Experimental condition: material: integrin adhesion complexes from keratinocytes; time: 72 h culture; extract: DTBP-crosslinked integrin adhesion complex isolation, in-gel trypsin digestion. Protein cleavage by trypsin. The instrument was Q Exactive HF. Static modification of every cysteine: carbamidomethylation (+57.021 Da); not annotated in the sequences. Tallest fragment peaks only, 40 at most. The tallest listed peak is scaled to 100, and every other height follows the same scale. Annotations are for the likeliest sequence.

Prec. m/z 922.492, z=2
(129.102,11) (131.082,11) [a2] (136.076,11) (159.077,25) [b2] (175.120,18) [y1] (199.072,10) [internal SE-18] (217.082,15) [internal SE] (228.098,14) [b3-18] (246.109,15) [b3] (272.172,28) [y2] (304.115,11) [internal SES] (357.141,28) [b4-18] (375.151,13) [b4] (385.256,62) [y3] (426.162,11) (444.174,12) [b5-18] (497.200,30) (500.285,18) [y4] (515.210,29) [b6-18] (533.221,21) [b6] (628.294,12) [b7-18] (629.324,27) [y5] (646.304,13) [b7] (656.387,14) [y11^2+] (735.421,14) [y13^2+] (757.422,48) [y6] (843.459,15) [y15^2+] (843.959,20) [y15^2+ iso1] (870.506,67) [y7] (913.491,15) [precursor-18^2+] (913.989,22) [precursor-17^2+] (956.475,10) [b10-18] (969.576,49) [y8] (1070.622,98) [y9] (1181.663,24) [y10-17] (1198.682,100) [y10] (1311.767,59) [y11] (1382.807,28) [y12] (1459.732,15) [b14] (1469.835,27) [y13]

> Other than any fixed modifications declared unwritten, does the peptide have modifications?
Nope.

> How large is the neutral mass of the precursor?
Applying (m/z − 1.00728) × 2 yields 1842.969 Da.

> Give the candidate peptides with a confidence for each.
SASESALQTVIKEDLPR, high